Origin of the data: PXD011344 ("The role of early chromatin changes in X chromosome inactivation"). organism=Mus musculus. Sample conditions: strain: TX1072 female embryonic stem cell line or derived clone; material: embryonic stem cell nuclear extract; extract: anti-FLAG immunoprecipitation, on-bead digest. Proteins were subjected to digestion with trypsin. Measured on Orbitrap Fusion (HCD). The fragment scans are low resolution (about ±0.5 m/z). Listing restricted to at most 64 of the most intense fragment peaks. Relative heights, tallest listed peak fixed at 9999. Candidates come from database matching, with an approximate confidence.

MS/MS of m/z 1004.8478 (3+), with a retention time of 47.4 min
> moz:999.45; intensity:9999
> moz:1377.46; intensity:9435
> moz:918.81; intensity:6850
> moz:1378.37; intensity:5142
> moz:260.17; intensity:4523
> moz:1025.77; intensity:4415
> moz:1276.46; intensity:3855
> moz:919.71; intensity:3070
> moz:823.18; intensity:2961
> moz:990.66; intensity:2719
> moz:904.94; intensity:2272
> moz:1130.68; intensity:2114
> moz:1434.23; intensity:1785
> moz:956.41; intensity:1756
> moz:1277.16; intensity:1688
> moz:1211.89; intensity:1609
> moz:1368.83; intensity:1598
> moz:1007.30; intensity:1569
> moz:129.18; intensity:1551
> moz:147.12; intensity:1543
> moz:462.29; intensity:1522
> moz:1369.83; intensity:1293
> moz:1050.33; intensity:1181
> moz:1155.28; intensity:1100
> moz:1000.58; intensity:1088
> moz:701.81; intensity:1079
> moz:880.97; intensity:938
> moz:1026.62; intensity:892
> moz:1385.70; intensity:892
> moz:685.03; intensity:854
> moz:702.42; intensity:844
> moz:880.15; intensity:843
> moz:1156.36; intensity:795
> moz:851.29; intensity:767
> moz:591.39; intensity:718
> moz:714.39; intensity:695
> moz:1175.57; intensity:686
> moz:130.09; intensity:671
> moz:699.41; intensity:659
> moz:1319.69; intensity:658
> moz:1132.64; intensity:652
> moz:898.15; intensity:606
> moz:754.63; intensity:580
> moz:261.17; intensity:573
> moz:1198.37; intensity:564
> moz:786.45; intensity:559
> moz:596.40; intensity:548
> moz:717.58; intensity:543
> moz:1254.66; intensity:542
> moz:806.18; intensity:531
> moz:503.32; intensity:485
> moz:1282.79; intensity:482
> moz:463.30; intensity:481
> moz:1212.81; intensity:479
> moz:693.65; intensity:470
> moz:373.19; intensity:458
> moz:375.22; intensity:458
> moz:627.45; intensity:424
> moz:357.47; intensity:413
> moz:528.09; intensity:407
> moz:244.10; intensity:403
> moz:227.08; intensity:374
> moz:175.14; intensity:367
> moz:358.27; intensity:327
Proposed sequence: SRGTTPVSKPLEDIEARPDMQLESDLK (very high)
Calculated mass: 3011.5234 Da
Mass error: -0.6 ppm
Source protein: Supervillin (Svil, Q8K4L3)
Location: 1196-1222
Protein's organism: Mus musculus
Fragment annotation:
> moz:999.45; intensity:9999; annotation:?
> moz:1377.46; intensity:9435; annotation:b25^2+
> moz:918.81; intensity:6850; annotation:b25^3+
> moz:1378.37; intensity:5142; annotation:?
> moz:260.17; intensity:4523; annotation:y2
> moz:1025.77; intensity:4415; annotation:b19^2+
> moz:1276.46; intensity:3855; annotation:b23^2+
> moz:919.71; intensity:3070; annotation:?
> moz:823.18; intensity:2961; annotation:y14^2+
> moz:990.66; intensity:2719; annotation:?
> moz:904.94; intensity:2272; annotation:y24^3+
> moz:1130.68; intensity:2114; annotation:?
> moz:1434.23; intensity:1785; annotation:?
> moz:956.41; intensity:1756; annotation:b26^3+
> moz:1277.16; intensity:1688; annotation:?
> moz:1211.89; intensity:1609; annotation:b22^2+
> moz:1368.83; intensity:1598; annotation:b13 or b25-NH3^2+
> moz:1007.30; intensity:1569; annotation:?
> moz:129.18; intensity:1551; annotation:y1-H2O
> moz:147.12; intensity:1543; annotation:y1
> moz:462.29; intensity:1522; annotation:y4
> moz:1369.83; intensity:1293; annotation:?
> moz:1050.33; intensity:1181; annotation:y18^2+
> moz:1155.28; intensity:1100; annotation:b21^2+
> moz:1000.58; intensity:1088; annotation:?
> moz:701.81; intensity:1079; annotation:y12^2+
> moz:880.97; intensity:938; annotation:?
> moz:1026.62; intensity:892; annotation:?
> moz:1385.70; intensity:892; annotation:y12-NH3 or y25^2+
> moz:685.03; intensity:854; annotation:b13^2+
> moz:702.42; intensity:844; annotation:?
> moz:880.15; intensity:843; annotation:b24^3+ or y15^2+
> moz:1156.36; intensity:795; annotation:?
> moz:851.29; intensity:767; annotation:?
> moz:591.39; intensity:718; annotation:y5
> moz:714.39; intensity:695; annotation:?
> moz:1175.57; intensity:686; annotation:y10
> moz:130.09; intensity:671; annotation:?
> moz:699.41; intensity:659; annotation:b7
> moz:1319.69; intensity:658; annotation:b24^2+
> moz:1132.64; intensity:652; annotation:?
> moz:898.15; intensity:606; annotation:?
> moz:754.63; intensity:580; annotation:?
> moz:261.17; intensity:573; annotation:?
> moz:1198.37; intensity:564; annotation:y21-H2O^2+
> moz:786.45; intensity:559; annotation:b8
> moz:596.40; intensity:548; annotation:?
> moz:717.58; intensity:543; annotation:?
> moz:1254.66; intensity:542; annotation:?
> moz:806.18; intensity:531; annotation:b15^2+
> moz:503.32; intensity:485; annotation:b5
> moz:1282.79; intensity:482; annotation:?
> moz:463.30; intensity:481; annotation:y4 isotope
> moz:1212.81; intensity:479; annotation:?
> moz:693.65; intensity:470; annotation:?
> moz:373.19; intensity:458; annotation:?
> moz:375.22; intensity:458; annotation:y3
> moz:627.45; intensity:424; annotation:b12^2+
> moz:357.47; intensity:413; annotation:?
> moz:528.09; intensity:407; annotation:?
> moz:244.10; intensity:403; annotation:b2
> moz:227.08; intensity:374; annotation:b2-NH3
> moz:175.14; intensity:367; annotation:?
> moz:358.27; intensity:327; annotation:?